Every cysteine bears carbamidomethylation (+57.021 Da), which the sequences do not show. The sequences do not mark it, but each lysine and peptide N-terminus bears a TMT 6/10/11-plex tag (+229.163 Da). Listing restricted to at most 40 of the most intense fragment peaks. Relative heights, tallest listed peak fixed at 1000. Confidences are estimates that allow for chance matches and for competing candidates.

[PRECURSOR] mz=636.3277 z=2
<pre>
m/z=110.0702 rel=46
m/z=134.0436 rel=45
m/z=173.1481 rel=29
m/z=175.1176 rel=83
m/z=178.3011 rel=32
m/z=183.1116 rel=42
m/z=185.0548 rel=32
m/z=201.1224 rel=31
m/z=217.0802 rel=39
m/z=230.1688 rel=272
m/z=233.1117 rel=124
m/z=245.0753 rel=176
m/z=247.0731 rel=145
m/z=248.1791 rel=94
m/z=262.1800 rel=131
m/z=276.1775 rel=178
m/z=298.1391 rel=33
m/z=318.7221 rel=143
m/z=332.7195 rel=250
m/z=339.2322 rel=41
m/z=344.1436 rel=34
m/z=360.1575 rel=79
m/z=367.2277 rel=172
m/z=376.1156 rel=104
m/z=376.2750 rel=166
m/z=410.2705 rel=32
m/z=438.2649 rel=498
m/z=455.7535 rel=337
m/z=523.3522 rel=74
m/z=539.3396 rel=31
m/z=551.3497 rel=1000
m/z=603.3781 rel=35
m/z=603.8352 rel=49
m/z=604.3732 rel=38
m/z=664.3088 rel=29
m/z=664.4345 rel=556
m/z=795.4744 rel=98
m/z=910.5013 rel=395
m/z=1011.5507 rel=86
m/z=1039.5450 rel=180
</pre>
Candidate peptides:
1. HALIMDEVD (very high, 99%)
Cleavages seen: 8 of 8 | Peptide ends: one end was not made by the enzyme | Stretches of unproven order: none
Peak labels:
b3 551.3497
b4 664.4345
b2 438.2649
b6 910.5013
b6^2 455.7535
tag ion 230.1688
b4^2 332.7195
b7 1039.5450
internal DE 245.0753
b1 367.2277
internal MD 247.0731
y2 233.1117
internal MDE 376.1156
b5 795.4744
a7 1011.5507
internal IMD 360.1575
a3 523.3522
imm. H 110.0702
y1 134.0436
a1 339.2322
internal DE-28 217.0802
y3-18 344.1436
a2 410.2705

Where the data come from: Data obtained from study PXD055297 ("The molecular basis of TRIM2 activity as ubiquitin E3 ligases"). The study's record names Homo sapiens and Mus musculus. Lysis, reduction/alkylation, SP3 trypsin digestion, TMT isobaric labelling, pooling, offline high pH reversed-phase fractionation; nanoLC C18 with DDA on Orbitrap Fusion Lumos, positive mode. Experimental condition: method: TMT isobaric labelling, high pH reversed-phase fractionation, nanoLC-MS/MS DDA; fraction: fraction 7. Protein cleavage by trypsin. Fragmented using HCD.